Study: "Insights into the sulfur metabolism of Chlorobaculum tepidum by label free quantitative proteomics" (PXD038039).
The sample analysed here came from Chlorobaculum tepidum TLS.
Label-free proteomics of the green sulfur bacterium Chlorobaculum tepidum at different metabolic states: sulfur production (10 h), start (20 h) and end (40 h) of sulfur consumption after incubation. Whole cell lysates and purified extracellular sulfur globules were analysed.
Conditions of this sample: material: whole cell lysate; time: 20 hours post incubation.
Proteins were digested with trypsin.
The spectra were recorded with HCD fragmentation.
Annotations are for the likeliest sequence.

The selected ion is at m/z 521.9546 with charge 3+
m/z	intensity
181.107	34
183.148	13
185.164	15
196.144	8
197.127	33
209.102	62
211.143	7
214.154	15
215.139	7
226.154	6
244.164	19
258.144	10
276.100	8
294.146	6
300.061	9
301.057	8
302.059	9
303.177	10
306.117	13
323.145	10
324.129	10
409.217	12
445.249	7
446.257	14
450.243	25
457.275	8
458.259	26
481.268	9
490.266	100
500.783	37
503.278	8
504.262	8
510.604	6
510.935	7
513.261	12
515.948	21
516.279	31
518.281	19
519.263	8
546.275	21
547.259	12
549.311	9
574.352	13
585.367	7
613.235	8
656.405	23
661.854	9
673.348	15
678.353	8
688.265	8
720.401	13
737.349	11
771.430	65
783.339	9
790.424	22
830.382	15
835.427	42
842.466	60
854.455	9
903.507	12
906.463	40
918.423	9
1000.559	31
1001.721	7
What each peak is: 446.26 y4 | 574.35 y5 | 790.42 y7 | 903.51 y8 | 1000.56 y9 | 500.78 y9²⁺ | 661.85 y12²⁺ | 258.14 y2-H2O | 409.22 b4-H2O | 546.28 b5-H2O | 547.26 b5-NH3 | 214.15 a2 | 515.95 precursor-H2O³⁺ | 516.28 precursor-NH3³⁺ | 323.15 internal ANH | 458.26 internal LTDK
Best match: QLANHPLTDKGLEK, good, 90%
Modifications: none | Bond coverage: 6 of 13 | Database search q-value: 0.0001 | Order taken from the database: Q1-L2, A3-H5, T8-D9, G11-K14
Likely also present: HADAIM(+15.99)LTR, 2+, precursor 522.27. Ions: 209.10 b2 | 324.13 b3 | 720.40 y6 | 835.43 y7 | 906.46 y8